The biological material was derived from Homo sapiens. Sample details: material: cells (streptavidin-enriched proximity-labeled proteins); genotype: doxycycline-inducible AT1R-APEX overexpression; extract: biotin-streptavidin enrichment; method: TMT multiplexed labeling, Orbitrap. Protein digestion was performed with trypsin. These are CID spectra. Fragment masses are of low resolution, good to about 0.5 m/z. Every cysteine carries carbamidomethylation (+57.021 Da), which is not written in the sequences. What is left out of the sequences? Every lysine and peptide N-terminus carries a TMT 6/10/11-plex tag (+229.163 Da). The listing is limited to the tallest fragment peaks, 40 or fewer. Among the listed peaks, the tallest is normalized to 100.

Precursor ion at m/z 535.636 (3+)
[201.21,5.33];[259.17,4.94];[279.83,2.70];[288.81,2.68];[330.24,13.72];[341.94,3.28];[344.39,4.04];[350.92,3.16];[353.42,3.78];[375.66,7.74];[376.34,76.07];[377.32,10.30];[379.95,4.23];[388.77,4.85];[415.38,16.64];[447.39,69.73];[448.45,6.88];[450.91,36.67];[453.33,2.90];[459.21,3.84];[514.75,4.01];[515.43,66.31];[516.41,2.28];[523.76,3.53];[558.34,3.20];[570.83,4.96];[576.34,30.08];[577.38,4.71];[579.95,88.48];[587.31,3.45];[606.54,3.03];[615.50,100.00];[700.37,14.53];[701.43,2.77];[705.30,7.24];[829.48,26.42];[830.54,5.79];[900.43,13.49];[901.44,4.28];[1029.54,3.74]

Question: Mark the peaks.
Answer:
376.34	y1
447.39	y2
576.34	y3
288.81	y3 2+
705.30	y4
353.42	y4 2+
388.77	y5 2+
453.33	y6 2+
587.31	b3
700.37	b4
829.48	b5
415.38	b5 2+
900.43	b6
450.91	b6 2+
1029.54	b7
515.43	b7 2+
579.95	b8 2+
615.50	b9 2+
558.34	y3-H2O
570.83	b8-H2O 2+
330.24	a1
377.32	y1 M+1
448.45	y2 M+1
577.38	y3 M+1
701.43	b4 M+1
830.54	b5 M+1
901.44	b6 M+1

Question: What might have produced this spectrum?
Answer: QQTLEAEEAK (almost certain)

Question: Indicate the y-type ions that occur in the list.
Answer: y1, y2, y3, y4, y5 and y6.

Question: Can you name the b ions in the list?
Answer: b3, b4, b5, b6, b7, b8 and b9.